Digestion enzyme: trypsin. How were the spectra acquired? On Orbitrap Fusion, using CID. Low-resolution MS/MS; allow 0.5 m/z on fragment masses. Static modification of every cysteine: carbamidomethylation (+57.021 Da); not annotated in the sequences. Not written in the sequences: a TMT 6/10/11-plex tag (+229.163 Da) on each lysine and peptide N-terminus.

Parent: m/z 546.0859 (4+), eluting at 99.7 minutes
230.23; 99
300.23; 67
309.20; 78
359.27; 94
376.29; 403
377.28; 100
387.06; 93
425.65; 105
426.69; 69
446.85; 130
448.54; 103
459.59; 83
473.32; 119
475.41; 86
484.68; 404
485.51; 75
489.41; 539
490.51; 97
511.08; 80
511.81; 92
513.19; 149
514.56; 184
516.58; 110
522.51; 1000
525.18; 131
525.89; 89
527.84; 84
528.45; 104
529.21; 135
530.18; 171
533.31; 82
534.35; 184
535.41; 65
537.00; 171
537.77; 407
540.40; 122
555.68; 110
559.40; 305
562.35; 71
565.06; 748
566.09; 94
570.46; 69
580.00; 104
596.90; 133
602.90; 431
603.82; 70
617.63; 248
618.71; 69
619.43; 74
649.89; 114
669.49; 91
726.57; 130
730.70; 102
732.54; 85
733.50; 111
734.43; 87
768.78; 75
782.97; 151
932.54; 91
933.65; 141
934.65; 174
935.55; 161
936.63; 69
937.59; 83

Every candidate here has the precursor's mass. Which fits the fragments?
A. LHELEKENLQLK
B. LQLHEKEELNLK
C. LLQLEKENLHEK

It is A, LHELEKENLQLK. Looking at matched b and y ions, we get 15 for A, 9 for B and 4 for C.

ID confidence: probable, 95%
Peak annotations: 376.29: y1 | 489.41: y2 | 617.63: y3 | 309.20: y3++ | 669.49: b7++ | 726.57: b8++ | 484.68: b8+++ | 782.97: b9++ | 522.51: b9+++ | 565.06: b10+++ | 602.90: b11+++ | 359.27: y1-NH3 | 730.70: y8++ or y4 | 377.28: y1 13C | 490.51: y2 13C | 618.71: y3 13C